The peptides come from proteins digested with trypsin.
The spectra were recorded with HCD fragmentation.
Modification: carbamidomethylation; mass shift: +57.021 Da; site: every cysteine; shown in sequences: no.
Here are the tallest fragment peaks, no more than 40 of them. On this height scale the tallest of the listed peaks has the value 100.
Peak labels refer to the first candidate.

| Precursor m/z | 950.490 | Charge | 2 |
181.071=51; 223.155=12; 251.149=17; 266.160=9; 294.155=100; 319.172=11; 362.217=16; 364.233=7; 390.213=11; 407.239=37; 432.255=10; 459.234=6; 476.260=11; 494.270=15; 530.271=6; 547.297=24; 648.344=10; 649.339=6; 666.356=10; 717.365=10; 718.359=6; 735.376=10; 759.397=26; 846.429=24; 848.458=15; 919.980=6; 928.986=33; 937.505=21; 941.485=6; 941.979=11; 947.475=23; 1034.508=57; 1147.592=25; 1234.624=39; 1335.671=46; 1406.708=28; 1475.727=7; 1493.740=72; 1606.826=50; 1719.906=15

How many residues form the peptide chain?
18 residues in total.

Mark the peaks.
y3 +GSR 319.172, y4 +L 432.255, y7 +PTE 759.397, y8 +S 846.429, y9 +T 947.475, y10 +S 1034.508, y11 +L 1147.592, y12 +S 1234.624, y13 +T 1335.671, y14 +A 1406.708, y15 +S 1493.740, y16 +I 1606.826, y17 +I 1719.906, b1 +[Carbamyl]-H 181.071, b2 +I 294.155, b3 +I 407.239, b4 +S 494.270, b6 +AT 666.356, y15-18 1475.727, b4-18 476.260, b5-18 547.297, b6-18 648.344, b7-18 735.376, b8-18 848.458, a2 266.160, p-18(2+) 941.485, p-17(2+) 941.979

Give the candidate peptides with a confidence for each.
[Carbamyl]-HIISATSLSTSPTELGSR
Match confidence: confident